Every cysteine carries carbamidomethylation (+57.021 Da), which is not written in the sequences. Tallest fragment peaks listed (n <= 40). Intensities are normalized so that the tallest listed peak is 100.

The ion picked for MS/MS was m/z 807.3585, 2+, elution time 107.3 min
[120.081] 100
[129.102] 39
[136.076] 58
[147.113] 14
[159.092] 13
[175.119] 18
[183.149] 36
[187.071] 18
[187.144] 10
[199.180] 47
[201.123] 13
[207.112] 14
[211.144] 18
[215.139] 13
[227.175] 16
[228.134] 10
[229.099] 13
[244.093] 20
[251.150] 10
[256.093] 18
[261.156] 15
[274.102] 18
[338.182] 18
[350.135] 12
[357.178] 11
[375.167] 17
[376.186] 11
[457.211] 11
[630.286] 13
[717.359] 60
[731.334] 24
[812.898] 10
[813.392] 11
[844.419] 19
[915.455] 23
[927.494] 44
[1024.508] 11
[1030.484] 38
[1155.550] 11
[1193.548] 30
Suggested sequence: ADSFYDALTYEYR - 99%
Molecular formula: C74H100N16O25
Calculated monoisotopic mass: 1612.7046 Da
Explained intensity: 47%
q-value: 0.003
Taxon: Nematostella vectensis
Specificity: one end was not made by the enzyme
Order taken from the database: A1-D2, Y10-E11
Assigned peaks: F immonium (120.081), Y immonium (136.076), y1 (175.119), b2 (187.071), int. LT-28 (187.144), int. LT (215.139), b3-18 (256.093), b3 (274.102), y2 (338.182), int. DSF (350.135), y4 (630.286), y5 (731.334), y6 (844.419), y7 (915.455), y8 (1030.484), y9 (1193.548)

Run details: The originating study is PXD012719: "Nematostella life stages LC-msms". Biological source: Nematostella vectensis. Protein cleavage by trypsin. The spectra come from Q Exactive, and fragmentation was by HCD.